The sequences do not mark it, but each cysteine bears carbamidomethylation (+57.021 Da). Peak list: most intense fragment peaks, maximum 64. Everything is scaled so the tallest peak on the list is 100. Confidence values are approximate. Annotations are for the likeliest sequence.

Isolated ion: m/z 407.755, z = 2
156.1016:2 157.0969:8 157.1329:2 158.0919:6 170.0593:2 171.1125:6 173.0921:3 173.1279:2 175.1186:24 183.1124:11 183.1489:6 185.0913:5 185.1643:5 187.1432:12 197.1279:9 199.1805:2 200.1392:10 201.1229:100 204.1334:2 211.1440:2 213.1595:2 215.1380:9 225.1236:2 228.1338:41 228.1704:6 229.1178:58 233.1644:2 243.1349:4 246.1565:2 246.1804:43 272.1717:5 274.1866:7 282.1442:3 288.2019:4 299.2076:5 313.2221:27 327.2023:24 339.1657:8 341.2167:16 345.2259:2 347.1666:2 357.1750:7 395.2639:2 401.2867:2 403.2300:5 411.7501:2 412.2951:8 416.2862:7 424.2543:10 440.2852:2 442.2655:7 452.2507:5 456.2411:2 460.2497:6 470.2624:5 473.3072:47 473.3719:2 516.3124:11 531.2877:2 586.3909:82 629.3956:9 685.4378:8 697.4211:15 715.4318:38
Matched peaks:
- 246.1804: y2
- 416.2862: y4
- 473.3072: y5
- 586.3909: y6
- 715.4318: y7
- 229.1178: b2
- 456.2411: b5
- 228.1704: y2-H2O
- 697.4211: y7-H2O
- 201.1229: a2
- 171.1125: int(IG)
- 185.1643: int(IV-CO)
- 213.1595: int(IV)
- 215.1380: int(EI-CO)
- 225.1236: int(EI-H2O)
- 228.1338: int(IGG)
- 243.1349: int(EI)
- 327.2023: int(GGIV)
- 341.2167: int(IGGI)
- 357.1750: int(EIGG)
Peptide candidates:
1) VEIGGIVK (0.99)
Elemental formula: C37H67N9O11 | Calculated monoisotopic mass: 813.4960 Da | Matched intensity: 66% | Backbone bonds with an ion: 6 of 7 | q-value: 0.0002 | Organism: Ruegeria pomeroyi | Neutral mass: 813.495 Da | Residues whose order the peaks leave open: V7-K8

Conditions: The study's record names Alteromonas macleodii and Ruegeria pomeroyi DSS-3. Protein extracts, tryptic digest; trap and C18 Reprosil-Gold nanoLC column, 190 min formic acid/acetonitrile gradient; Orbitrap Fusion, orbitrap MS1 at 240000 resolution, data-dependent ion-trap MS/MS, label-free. The sample: strain: DSS-3; material: cells; medium: acetate. Cleavage enzyme: trypsin. The measurements were made on Orbitrap Fusion.